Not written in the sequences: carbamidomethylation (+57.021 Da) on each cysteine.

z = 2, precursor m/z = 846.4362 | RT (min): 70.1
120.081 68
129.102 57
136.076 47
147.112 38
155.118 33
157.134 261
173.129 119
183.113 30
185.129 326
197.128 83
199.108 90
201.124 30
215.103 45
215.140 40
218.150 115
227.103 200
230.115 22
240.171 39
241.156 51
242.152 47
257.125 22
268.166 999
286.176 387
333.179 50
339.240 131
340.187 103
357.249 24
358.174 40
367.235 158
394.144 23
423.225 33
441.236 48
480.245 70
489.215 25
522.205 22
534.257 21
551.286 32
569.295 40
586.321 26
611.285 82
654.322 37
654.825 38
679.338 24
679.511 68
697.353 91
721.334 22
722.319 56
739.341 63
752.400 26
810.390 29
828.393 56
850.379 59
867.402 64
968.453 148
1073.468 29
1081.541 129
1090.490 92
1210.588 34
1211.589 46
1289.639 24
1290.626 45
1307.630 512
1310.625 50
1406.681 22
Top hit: ALTVPELTQQMFDAK - 65% or AITVPELTQQMFDAK - 35%
Leucine and isoleucine cannot be told apart here.
Precursor neutral mass: 1690.858 Da
Peak labels (top candidate):
268.166,b3-H2O
1307.630,y11
286.176,b3
185.129,b2
157.134,a2
227.103,PE internal
367.235,b4-H2O
968.453,y8
1081.541,y9
218.150,y2
340.187,PEL internal
697.353,PELTQQ internal
199.108,PE-CO internal
197.128,VP internal
611.285,y5
480.245,y4
120.081,immonium F
867.402,y7
739.341,y6
850.379,y7-NH3
129.102,y1-H2O
722.319,y6-NH3
333.179,y3
441.236,PELT internal
1211.589,y10 13C
569.295,PELTQ internal
358.174,TQQ internal
215.140,LT internal
654.825,y11^2 13C
147.112,y1
654.322,y11^2
1210.588,y10
201.124,y2-NH3
489.215,TQQM internal
394.144,MFD internal
721.334,y6-H2O
230.115,TQ internal
257.125,QQ internal
522.205,QMFD internal
1406.681,y12

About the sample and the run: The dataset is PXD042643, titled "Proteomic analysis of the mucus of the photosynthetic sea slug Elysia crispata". Sample: Elysia crispata. Conditions of this sample: material: mucus; time: adult. enzyme=trypsin. Setup: Q Exactive, HCD.